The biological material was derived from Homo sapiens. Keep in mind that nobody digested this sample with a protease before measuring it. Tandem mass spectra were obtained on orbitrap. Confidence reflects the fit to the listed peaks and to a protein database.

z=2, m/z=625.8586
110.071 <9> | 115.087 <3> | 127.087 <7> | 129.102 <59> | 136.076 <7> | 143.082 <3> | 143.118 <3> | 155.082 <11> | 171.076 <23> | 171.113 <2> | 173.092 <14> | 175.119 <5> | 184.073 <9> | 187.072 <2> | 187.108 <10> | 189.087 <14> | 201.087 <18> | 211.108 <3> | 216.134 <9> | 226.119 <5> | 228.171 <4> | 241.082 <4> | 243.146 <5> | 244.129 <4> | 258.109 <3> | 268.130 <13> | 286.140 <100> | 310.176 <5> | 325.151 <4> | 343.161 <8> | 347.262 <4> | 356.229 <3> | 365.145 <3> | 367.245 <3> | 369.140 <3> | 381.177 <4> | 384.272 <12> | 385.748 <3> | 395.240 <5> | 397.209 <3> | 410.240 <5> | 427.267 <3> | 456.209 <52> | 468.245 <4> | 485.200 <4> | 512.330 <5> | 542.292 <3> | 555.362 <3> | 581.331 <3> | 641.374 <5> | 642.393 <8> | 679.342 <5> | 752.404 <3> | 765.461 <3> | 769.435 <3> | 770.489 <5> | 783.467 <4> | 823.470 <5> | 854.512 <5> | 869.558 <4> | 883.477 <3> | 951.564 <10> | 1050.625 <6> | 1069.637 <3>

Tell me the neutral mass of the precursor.
It comes to 1249.703 Da, via (m/z − 1.00728) × 2.

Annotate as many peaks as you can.
ion	m/z
b2	201.087
a2	173.092
y8	951.564
immonium Y	136.076
y9	1050.625
y7	823.470
b4-18	410.240
y2	310.176
b8	854.512
y4	468.245
b7	783.467
b7-18	765.461
y3	397.209
b10	1069.637
y5	581.331
b5	542.292

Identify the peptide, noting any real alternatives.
{"AEVKNKIASKY": "99%"}